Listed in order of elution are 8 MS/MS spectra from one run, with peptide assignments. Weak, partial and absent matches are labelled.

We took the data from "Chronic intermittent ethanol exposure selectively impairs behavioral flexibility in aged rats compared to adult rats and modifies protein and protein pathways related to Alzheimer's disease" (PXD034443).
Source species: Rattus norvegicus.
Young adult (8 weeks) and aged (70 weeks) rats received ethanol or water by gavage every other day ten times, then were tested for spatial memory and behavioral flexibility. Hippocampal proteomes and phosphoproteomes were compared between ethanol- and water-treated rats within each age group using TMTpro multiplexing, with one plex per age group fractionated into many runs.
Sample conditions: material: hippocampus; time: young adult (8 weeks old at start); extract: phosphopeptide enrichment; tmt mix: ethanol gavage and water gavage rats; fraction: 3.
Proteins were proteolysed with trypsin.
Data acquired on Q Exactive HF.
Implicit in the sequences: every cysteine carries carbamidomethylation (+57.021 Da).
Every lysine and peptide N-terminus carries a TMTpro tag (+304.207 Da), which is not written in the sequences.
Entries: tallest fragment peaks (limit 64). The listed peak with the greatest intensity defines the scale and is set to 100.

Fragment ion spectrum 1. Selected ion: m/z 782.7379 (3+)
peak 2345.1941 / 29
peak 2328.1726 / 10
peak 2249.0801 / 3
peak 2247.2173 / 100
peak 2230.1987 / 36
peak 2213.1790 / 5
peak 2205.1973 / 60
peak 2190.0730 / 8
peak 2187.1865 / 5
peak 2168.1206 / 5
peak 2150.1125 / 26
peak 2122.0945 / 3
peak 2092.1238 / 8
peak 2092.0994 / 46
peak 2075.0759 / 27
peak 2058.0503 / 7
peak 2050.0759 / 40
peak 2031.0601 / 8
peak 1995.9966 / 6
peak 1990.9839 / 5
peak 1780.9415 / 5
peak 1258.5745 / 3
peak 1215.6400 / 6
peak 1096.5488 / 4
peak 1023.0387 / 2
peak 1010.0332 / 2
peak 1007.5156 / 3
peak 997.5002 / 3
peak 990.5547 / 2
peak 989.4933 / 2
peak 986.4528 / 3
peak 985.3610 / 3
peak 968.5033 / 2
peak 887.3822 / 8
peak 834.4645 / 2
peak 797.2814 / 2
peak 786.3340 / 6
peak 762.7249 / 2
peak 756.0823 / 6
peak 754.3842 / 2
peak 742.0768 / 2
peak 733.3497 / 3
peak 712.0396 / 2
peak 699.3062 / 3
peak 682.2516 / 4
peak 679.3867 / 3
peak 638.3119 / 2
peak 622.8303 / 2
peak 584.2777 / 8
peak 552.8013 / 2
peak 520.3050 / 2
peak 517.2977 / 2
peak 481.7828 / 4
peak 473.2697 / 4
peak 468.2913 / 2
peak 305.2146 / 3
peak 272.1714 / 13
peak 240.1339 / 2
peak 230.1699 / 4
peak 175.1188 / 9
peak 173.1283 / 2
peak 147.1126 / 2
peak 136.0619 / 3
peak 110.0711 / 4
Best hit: GGTPAGSTRGS(+79.97)PTRPNPPVR, probability 0.70 or GGTPAGS(+79.97)TRGSPTRPNPPVR, probability 0.10
Protein match: Dihydropyrimidinase-related protein 3 (Dpysl3, Q62952)
Protein positions: 512-531
Identified fragments for the leading candidate: 175.1188 [y1], 305.2146 [whole tag], 468.2913 [y4], 517.2977 [y9++], 520.3050 [b3], 679.3867 [y6], 1215.6400 [b11-H3PO4], 1780.9415 [b16-H3PO4]

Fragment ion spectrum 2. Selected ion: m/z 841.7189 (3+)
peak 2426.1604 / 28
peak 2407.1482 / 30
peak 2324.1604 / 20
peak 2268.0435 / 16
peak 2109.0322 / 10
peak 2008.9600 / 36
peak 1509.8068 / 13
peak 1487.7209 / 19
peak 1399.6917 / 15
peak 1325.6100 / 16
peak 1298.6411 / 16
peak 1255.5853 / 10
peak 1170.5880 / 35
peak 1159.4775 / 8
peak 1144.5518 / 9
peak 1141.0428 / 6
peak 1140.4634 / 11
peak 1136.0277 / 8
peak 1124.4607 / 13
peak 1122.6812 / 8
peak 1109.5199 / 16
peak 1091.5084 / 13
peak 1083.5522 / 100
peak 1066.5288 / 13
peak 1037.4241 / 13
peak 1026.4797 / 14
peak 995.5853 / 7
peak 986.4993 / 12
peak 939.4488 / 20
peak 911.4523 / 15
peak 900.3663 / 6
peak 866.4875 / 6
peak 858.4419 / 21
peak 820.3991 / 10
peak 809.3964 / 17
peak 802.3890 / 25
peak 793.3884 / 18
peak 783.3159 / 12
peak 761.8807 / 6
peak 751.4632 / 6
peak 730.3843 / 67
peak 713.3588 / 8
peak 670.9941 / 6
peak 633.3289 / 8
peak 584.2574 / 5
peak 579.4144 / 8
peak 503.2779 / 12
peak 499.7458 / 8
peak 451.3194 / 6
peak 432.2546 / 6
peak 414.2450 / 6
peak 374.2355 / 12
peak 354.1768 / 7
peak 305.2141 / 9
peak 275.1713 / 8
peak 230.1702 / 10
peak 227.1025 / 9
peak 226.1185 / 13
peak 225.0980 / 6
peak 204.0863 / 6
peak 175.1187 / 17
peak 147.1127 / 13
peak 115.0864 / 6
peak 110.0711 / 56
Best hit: SEPS(+79.97)DHSTQSPQQPSNGSLR, probability 0.50 or S(+79.97)EPSDHSTQSPQQPSNGSLR, probability 0.45
Protein match: Tight junction protein ZO-1 (Tjp1, A0A0G2K2P5)
Protein positions: 320-339
Identified fragments for the leading candidate: 110.0711 [immonium H], 175.1187 [y1], 225.0980 [int HS], 226.1185 [int PQ], 227.1025 [int EP], 305.2141 [whole tag], 354.1768 [int PQQ], 414.2450 [y4-H2O], 432.2546 [y4], 503.2779 [b2-H2O], 633.3289 [y6], 713.3588 [y7-NH3], 730.3843 [y7], 802.3890 [b5-H3PO4], 858.4419 [y8], 900.3663 [b5], 939.4488 [b6-H3PO4], 986.4993 [y9], 1026.4797 [b7-H3PO4], 1037.4241 [b6], 1066.5288 [y10-NH3], 1083.5522 [y10], 1124.4607 [b7], 1170.5880 [y11], 1255.5853 [b9-H3PO4], 1298.6411 [y12], 1399.6917 [y13]

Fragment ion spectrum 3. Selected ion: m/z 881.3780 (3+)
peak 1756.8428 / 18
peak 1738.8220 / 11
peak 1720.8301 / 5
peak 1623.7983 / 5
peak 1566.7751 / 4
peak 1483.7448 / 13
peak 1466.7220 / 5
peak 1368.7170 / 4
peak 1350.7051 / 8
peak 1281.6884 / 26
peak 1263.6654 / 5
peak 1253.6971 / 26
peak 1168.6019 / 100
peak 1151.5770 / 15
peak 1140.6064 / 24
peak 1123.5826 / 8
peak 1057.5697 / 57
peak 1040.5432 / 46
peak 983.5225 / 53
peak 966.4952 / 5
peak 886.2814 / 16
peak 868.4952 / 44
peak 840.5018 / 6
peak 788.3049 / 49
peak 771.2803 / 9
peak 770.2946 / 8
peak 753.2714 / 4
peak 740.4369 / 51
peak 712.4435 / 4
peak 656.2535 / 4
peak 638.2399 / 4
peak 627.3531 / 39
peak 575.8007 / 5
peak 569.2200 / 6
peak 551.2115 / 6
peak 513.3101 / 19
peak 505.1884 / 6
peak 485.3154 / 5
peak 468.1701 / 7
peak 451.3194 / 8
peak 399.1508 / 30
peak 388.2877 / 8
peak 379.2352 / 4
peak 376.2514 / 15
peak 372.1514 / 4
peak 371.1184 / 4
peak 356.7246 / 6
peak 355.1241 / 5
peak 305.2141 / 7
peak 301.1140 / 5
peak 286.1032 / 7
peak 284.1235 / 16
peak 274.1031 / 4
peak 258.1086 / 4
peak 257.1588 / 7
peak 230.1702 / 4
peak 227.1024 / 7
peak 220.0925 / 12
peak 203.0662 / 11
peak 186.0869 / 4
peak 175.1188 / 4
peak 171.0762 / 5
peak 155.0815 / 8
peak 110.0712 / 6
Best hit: AHNLQDGQISDTGDPGEDS(+79.97)TSN, probability 0.70 or AHNLQDGQISDTGDPGEDST(+79.97)SN, probability 0.30
Protein match: Kinesin-like protein KIF21A (Kif21a, D3ZCG2)
Protein positions: 1651-1672
Identified fragments for the leading candidate: 110.0712 [immonium H], 155.0815 [int PG], 186.0869 [int GQ], 203.0662 [y2-NH3], 220.0925 [y2], 257.1588 [b2++], 274.1031 [int DTG], 284.1235 [int PGE], 301.1140 [int QDG], 305.2141 [whole tag], 376.2514 [b1], 399.1508 [int DPGE], 485.3154 [a2], 505.1884 [y5-H3PO4], 513.3101 [b2], 575.8007 [b8-H2O++], 627.3531 [b3], 712.4435 [a4], 740.4369 [b4], 788.3049 [y8-H3PO4], 840.5018 [a5], 868.4952 [b5], 886.2814 [y8], 966.4952 [b6-NH3], 983.5225 [b6], 1040.5432 [b7], 1140.6064 [a8], 1151.5770 [b8-NH3], 1168.6019 [b8], 1253.6971 [a9], 1263.6654 [b9-H2O], 1281.6884 [b9], 1350.7051 [b10-H2O], 1368.7170 [b10], 1466.7220 [b11-NH3], 1483.7448 [b11], 1566.7751 [b12-H2O], 1623.7983 [b13-H2O], 1738.8220 [b14-H2O], 1756.8428 [b14]

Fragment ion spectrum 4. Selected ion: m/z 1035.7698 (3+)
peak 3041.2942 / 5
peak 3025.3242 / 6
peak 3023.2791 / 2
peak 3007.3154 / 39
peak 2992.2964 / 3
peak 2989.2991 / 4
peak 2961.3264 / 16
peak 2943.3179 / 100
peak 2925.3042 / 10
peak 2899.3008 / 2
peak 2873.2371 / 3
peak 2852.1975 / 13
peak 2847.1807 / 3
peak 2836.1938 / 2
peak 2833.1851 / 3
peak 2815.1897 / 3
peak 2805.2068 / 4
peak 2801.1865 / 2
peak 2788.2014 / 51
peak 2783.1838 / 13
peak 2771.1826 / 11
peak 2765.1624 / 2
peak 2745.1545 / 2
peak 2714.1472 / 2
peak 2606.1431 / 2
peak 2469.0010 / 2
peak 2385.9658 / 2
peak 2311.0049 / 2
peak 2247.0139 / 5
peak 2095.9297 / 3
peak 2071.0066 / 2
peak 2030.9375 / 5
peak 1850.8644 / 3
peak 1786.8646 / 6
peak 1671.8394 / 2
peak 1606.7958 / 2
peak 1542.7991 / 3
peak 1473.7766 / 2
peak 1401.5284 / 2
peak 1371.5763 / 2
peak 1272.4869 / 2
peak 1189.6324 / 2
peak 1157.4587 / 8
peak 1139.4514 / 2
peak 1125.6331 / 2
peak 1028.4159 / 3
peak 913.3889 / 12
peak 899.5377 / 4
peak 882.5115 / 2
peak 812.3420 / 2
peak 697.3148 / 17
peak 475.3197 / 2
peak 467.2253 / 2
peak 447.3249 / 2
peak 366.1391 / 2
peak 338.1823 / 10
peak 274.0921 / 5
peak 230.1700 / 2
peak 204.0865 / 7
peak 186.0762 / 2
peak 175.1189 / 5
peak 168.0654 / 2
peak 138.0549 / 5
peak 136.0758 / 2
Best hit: GLM(+15.99)AGGRPEGQYS(+79.97)EDEDTDTEEYR, probability 0.99
Protein match: Chaperone Ric-8A (Ric8a, Q80ZG1)
Protein positions: 423-446
Residues whose order the peaks leave open: G1-L2, M3-E9, G10-S13, T20-E21
Identified fragments: 136.0758 [immonium Y], 175.1189 [y1], 338.1823 [y2], 447.3249 [a2], 467.2253 [y3], 475.3197 [b2], 697.3148 [y5], 812.3420 [y6], 899.5377 [b7-CH4SO], 913.3889 [y7], 1028.4159 [y8], 1125.6331 [b9-CH4SO], 1139.4514 [y9-H2O], 1157.4587 [y9], 1189.6324 [b9], 1272.4869 [y10], 1401.5284 [y11], 1473.7766 [b12-CH4SO], 1606.7958 [b13-H3PO4], 1850.8644 [b15-H3PO4], 2311.0049 [b19-H3PO4], 2385.9658 [y21-H3PO4], 2833.1851 [b23-H3PO4]

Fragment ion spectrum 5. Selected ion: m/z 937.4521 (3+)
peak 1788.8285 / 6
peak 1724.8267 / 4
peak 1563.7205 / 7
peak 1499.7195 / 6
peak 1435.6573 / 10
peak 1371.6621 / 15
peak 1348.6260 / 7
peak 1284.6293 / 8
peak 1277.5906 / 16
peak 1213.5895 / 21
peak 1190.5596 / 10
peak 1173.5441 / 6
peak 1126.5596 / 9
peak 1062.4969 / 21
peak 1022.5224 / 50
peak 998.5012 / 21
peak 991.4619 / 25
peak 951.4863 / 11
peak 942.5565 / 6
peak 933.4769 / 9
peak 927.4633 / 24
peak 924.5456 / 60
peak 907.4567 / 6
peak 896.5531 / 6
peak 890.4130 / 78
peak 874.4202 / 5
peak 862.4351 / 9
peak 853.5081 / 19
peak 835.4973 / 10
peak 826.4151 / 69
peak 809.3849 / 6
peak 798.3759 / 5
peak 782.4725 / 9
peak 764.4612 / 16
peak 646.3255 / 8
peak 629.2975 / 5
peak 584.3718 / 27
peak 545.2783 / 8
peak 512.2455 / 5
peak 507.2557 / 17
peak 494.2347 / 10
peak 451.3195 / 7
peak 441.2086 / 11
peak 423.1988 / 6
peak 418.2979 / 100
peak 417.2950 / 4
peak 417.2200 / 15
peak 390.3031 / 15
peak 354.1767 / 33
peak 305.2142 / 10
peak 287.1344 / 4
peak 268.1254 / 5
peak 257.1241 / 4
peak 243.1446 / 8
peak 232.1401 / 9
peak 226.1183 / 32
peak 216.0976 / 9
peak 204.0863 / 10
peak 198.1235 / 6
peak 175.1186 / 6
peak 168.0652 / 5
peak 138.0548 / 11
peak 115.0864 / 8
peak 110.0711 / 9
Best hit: LPS(+79.97)PTAAPQQSASQATPM(+15.99)TQGQGR, probability 0.99
Protein match: Synapsin-1 (Syn1, P09951)
Protein positions: 506-529
Residues whose order the peaks leave open: P2-A6, P8-Q9, P17-M18, G21-Q22
Identified fragments: 175.1186 [y1], 198.1235 [int PQ-CO], 216.0976 [int QS], 226.1183 [int PQ], 232.1401 [y2], 257.1241 [int QQ], 287.1344 [int QSA], 305.2142 [whole tag], 354.1767 [int PQQ], 390.3031 [a1], 417.2200 [y4], 418.2979 [b1], 441.2086 [int PQQS], 512.2455 [int PQQSA], 545.2783 [y5], 584.3718 [b3-H3PO4], 629.2975 [y6-NH3], 646.3255 [y6], 782.4725 [b5-H3PO4], 826.4151 [y8-CH4SO], 853.5081 [b6-H3PO4], 862.4351 [b5-H2O], 890.4130 [y8], 924.5456 [b7-H3PO4], 927.4633 [y9-CH4SO], 933.4769 [b6-H2O], 951.4863 [b6], 991.4619 [y9], 998.5012 [y10-CH4SO], 1022.5224 [b7], 1062.4969 [y10], 1126.5596 [y11-CH4SO], 1190.5596 [y11], 1213.5895 [y12-CH4SO], 1277.5906 [y12], 1284.6293 [y13-CH4SO], 1348.6260 [y13], 1371.6621 [y14-CH4SO], 1435.6573 [y14], 1499.7195 [y15-CH4SO], 1563.7205 [y15], 1724.8267 [y17-CH4SO], 1788.8285 [y17]

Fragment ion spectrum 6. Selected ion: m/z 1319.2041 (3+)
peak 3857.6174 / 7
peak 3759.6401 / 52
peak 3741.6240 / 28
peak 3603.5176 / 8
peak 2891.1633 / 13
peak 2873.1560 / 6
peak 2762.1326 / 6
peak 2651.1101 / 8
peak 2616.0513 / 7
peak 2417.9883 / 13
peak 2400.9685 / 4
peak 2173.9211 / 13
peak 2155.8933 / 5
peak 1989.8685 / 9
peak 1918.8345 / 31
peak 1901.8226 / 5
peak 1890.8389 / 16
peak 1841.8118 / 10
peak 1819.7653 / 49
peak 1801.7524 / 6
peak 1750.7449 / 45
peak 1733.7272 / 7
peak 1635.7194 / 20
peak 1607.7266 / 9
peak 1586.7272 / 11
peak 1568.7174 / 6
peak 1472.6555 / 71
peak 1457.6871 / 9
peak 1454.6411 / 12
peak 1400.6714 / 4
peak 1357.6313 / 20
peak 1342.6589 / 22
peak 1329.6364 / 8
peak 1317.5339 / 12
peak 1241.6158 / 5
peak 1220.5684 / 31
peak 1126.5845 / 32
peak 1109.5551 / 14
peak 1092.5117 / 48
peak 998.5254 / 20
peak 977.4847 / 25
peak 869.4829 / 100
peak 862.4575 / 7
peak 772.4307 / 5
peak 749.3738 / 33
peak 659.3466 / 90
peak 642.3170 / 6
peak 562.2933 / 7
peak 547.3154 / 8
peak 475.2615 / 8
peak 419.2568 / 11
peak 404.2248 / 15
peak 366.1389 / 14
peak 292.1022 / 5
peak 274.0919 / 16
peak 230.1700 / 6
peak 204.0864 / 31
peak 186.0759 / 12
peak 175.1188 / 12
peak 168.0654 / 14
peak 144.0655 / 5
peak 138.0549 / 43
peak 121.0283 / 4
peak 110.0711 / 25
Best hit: NQSDLDDQHDYDS(+79.97)VAS(+79.97)DEDTDQEPLPSAGATR, probability 0.99
Protein match: ARF GTPase-activating protein GIT1 (Git1, Q9Z272)
Protein positions: 382-413
Residues whose order the peaks leave open: S3-D4, S13-D17, G29-T31
Identified fragments: 110.0711 [immonium H], 175.1188 [y1], 404.2248 [y4], 419.2568 [b1], 475.2615 [y5], 547.3154 [b2], 562.2933 [y6], 642.3170 [y7-NH3], 659.3466 [y7], 749.3738 [b4], 772.4307 [y8], 862.4575 [b5], 869.4829 [y9], 977.4847 [b6], 998.5254 [y10], 1092.5117 [b7], 1109.5551 [y11-NH3], 1126.5845 [y11], 1220.5684 [b8], 1241.6158 [y12], 1329.6364 [a9], 1342.6589 [y13], 1357.6313 [b9], 1454.6411 [b10-H2O], 1457.6871 [y14], 1472.6555 [b10], 1568.7174 [y15-H2O], 1586.7272 [y15], 1607.7266 [a11], 1635.7194 [b11], 1733.7272 [b12-NH3], 1750.7449 [b12], 1819.7653 [b13-H3PO4], 1841.8118 [y18-H3PO4], 1918.8345 [b14-H3PO4], 1989.8685 [b15-H3PO4]

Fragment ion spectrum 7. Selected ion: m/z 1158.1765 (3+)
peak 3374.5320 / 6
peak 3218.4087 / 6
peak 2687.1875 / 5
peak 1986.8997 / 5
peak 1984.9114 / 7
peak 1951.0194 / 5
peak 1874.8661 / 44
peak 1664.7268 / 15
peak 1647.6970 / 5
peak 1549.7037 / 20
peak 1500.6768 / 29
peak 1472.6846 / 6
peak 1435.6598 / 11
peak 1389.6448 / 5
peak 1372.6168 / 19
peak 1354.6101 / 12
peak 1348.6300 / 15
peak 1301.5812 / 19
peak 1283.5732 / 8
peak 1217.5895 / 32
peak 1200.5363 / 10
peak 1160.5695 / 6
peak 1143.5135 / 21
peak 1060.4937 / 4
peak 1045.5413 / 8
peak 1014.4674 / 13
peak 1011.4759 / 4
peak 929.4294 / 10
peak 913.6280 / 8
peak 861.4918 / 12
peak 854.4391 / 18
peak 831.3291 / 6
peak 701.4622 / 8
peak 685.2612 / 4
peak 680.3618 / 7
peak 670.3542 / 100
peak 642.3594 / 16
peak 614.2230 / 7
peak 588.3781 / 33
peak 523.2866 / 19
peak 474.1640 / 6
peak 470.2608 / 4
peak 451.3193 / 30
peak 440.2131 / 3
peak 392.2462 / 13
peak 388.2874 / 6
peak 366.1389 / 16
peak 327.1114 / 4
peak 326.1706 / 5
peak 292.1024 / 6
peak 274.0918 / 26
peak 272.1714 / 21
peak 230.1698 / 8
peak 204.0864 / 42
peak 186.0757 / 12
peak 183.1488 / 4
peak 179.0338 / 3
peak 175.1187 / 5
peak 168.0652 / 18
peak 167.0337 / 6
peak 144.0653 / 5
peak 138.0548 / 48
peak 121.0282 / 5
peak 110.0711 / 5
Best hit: SMFPSCEGTAQPLDNSMGDS(+79.97)DCLHK, probability 0.99
Protein match: Cannabinoid receptor 1 (Cnr1, P20272)
Protein positions: 411-435
Residues whose order the peaks leave open: P4-S5, P12-D21
Identified fragments: 110.0711 [immonium H], 326.1706 [int PLD], 392.2462 [b1], 440.2131 [int PLDN], 451.3193 [y1], 474.1640 [int PSCE], 523.2866 [b2], 588.3781 [y2], 642.3594 [a3], 670.3542 [b3], 701.4622 [y3], 854.4391 [b5], 861.4918 [y4], 1014.4674 [b6], 1045.5413 [y6-H3PO4], 1143.5135 [b7], 1160.5695 [y7-H3PO4], 1200.5363 [b8], 1217.5895 [y8-H3PO4], 1283.5732 [b9-H2O], 1301.5812 [b9], 1348.6300 [y9-H3PO4], 1354.6101 [b10-H2O], 1372.6168 [b10], 1435.6598 [y10-H3PO4], 1472.6846 [a11], 1500.6768 [b11], 1549.7037 [y11-H3PO4], 1664.7268 [y12-H3PO4], 1874.8661 [y14-H3PO4]

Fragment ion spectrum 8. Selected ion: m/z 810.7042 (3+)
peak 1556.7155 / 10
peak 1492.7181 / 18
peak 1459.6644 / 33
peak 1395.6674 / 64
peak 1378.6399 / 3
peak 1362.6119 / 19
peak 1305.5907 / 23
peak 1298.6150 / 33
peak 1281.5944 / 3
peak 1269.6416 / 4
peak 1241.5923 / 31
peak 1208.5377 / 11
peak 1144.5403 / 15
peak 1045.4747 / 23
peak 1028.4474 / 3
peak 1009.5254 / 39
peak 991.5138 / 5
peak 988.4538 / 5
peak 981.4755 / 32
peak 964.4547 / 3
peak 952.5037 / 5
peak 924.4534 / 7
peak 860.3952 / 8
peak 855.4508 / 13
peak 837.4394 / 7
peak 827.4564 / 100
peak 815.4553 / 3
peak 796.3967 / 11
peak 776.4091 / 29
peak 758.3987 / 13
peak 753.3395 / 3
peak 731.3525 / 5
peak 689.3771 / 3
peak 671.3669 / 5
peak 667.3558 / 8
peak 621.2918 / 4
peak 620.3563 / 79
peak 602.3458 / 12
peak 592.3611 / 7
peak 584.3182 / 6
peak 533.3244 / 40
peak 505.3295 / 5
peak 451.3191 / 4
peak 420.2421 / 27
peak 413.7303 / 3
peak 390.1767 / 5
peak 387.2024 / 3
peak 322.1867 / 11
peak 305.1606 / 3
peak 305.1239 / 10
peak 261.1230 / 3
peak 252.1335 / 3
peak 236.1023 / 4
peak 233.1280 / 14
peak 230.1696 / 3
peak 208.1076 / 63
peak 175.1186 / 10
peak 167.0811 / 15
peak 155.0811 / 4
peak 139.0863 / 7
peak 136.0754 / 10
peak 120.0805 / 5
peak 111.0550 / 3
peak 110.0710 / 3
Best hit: DLSSS(+79.97)PPGPYGQEM(+15.99)YVFR, probability 0.85 or DLSS(+79.97)SPPGPYGQEM(+15.99)YVFR, probability 0.15
Protein match: 5'-AMP-activated protein kinase subunit beta-2 (Prkab2, Q9QZH4)
Protein positions: 179-196
Residues whose order the peaks leave open: S4-S5, Y15-V16
Identified fragments for the leading candidate: 120.0805 [immonium F], 136.0754 [immonium Y], 155.0811 [int PG], 175.1186 [y1], 233.1280 [int PY-CO], 252.1335 [int PPG], 261.1230 [int PY], 305.1606 [y2-NH3], 322.1867 [y2], 420.2421 [b1], 505.3295 [a2], 533.3244 [b2], 584.3182 [y4], 592.3611 [a3], 602.3458 [b3-H2O], 620.3563 [b3], 667.3558 [y5-CH4SO], 689.3771 [b4-H2O], 731.3525 [y5], 776.4091 [b5-H3PO4], 796.3967 [y6-CH4SO], 860.3952 [y6], 924.4534 [y7-CH4SO], 981.4755 [y8-CH4SO], 988.4538 [y7], 1028.4474 [y8-NH3], 1045.4747 [y8], 1144.5403 [y9-CH4SO], 1208.5377 [y9], 1241.5923 [y10-CH4SO], 1298.6150 [y11-CH4SO], 1305.5907 [y10], 1362.6119 [y11], 1395.6674 [y12-CH4SO], 1459.6644 [y12], 1492.7181 [y13-CH4SO], 1556.7155 [y13]